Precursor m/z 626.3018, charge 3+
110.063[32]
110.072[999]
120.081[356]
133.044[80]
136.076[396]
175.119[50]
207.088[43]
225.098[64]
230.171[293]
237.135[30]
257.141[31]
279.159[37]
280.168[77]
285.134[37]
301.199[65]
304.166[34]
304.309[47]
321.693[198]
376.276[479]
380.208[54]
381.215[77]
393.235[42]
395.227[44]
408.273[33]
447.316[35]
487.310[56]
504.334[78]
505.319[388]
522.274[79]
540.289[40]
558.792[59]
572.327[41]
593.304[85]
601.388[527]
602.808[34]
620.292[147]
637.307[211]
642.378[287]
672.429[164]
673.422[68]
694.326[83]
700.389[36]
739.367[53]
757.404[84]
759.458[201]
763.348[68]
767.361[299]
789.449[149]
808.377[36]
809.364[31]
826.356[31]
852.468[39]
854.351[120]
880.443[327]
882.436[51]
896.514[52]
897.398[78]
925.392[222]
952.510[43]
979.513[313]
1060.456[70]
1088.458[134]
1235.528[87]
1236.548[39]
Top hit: [TMT6plex]-YEN[Deamidated]GC[Carbamidomethyl]AYFHEK[TMT6plex]
Confidence: 0.99
Not ruled out: none close
Modified residues: a TMT 6/10/11-plex tag on the N-terminus, deamidation on N3, carbamidomethylation on C5 and a TMT 6/10/11-plex tag on K11
Precursor mass error: -1.7 ppm
Matched intensity: 58%
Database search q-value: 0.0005
From protein: Pyridoxal-dependent decarboxylase domain-containing protein 1 (Pdxdc1, A0A1W2Q6L1)
Species: Rattus norvegicus
Ions assigned: y1 +K[TMT6plex] (376.276) | y2 +E (505.319) | y3 +H (642.378) | y3²⁺ (321.693) | y4 +F (789.449) | y4²⁺ (395.227) | y5 +Y (952.510) | b1 +[TMT6plex]-Y (393.235) | b2 +E (522.274) | b3 +N[Deamidated] (637.307) | b4 +G (694.326) | b5 +C[Carbamidomethyl] (854.351) | b6 +A (925.392) | b7 +Y (1088.458) | b8 +F (1235.528) | y2-H2O (487.310) | a6 (897.398) | a7 (1060.456) | internal-FH-CO (257.141) | internal-FH (285.134) | immonium H (110.072) | immonium F (120.081) | immonium C(cam) (133.044) | immonium Y (136.076) | intact tag (230.171)

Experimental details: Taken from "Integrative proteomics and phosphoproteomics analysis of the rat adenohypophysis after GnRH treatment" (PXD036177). The sample derives from Rattus norvegicus. Sample conditions: material: adenohypophysis; multiplexed conditions: negative control and GnRH (gonadorelin) treated. The protease used was trypsin. Instrument: Q Exactive HF, HCD.